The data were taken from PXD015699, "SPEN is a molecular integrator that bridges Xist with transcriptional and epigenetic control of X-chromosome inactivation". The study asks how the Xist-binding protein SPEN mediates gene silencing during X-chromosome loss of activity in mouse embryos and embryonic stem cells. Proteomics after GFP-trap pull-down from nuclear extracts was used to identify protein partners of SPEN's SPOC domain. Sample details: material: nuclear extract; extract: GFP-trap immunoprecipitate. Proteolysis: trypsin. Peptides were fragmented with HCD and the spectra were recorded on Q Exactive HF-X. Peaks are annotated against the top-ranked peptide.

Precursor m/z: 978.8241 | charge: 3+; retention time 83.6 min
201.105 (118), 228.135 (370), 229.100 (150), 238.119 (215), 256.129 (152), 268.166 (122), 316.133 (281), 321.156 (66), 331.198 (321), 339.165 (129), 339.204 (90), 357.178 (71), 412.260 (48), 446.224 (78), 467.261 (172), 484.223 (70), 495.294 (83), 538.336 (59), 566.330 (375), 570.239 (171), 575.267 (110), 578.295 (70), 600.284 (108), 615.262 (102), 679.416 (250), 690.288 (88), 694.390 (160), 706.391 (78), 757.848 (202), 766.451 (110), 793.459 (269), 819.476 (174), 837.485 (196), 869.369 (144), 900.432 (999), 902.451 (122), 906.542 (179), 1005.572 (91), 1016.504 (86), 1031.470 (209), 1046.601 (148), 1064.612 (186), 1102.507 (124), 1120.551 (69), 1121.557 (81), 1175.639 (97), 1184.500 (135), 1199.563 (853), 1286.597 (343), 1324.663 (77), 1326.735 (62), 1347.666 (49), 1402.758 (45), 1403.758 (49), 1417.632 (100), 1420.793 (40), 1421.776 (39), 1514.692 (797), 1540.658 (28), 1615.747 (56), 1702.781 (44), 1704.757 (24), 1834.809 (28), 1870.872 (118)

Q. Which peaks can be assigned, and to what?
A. 331.198 y3, 446.224 y4, 575.267 y5, 690.288 y6, 900.432 y8, 1031.470 y9, 1102.507 y10, 1199.563 y11, 600.284 y11^2, 1286.597 y12, 1417.632 y13, 1514.692 y14, 757.848 y14^2, 1615.747 y15, 1702.781 y16, 1870.872 y18, 228.135 b2, 495.294 b5, 566.330 b6, 694.390 b8, 793.459 b9, 906.542 b10, 1064.612 b12, 1420.793 b16, 1046.601 b12-18, 1402.758 b16-18, 1403.758 b16-17, 538.336 a6, 201.105 int PM-28, 229.100 int PM, 238.119 int SAP-18, 256.129 int SAP, 268.166 int PGI, 316.133 int PMS, 339.204 int PGIA, 357.178 int PAST, 467.261 int PGIAGA, 484.223 int PMSPA, 570.239 int PLDED, 615.262 int PMSPAM

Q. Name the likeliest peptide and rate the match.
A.
#1 VQPGIAGAVISAPASTPMSPAMPLDEDPSK	99%